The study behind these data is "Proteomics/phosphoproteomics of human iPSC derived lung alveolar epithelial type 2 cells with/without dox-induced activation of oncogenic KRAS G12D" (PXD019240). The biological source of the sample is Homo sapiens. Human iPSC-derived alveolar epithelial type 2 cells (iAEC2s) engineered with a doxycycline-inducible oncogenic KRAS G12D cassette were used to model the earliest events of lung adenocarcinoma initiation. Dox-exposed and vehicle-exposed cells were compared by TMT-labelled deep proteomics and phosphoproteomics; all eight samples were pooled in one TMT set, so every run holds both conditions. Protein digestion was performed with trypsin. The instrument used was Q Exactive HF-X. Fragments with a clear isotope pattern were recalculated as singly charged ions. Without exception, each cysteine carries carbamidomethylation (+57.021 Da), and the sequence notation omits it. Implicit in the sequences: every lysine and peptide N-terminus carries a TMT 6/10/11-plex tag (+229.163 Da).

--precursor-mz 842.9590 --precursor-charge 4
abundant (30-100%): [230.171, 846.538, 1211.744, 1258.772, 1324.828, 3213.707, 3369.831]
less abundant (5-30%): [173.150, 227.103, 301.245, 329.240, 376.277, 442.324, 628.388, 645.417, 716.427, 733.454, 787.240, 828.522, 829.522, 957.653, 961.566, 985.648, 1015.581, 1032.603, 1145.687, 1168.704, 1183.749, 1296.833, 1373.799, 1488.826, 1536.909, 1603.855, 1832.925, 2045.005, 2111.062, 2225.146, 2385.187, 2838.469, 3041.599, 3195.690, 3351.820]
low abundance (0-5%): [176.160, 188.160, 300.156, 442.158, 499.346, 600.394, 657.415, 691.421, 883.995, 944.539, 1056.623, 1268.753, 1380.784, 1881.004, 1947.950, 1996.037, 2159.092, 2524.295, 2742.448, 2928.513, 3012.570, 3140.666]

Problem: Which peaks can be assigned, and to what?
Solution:
227.10  int. PE
230.17  tag ion
300.16  int. LGE
301.25  a1
329.24  b1
376.28  y1
442.16  int. PDGGD
442.32  b2
499.35  b3
600.39  a4
628.39  b4
657.42  int. LGEK
716.43  y4-17
733.45  y4
828.52  y5-18
846.54  y5
944.54  y6-17
957.65  a5
961.57  y6
985.65  b5
1015.58  y7-17
1032.60  y7
1145.69  y8
1183.75  a7
1211.74  b7
1258.77  y9
1296.83  a8
1324.83  b8
1373.80  y10
1488.83  y11
1536.91  b10
1603.86  y12
1832.93  y15
1881.00  b14
1947.95  y16
1996.04  b15
2045.01  y17
2111.06  b16

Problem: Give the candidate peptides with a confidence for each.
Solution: VLGEKPELPDGGDDDDIIADISNRK (high)

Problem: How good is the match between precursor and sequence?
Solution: The deviation from the calculated m/z of 842.9593 is -0.3 ppm.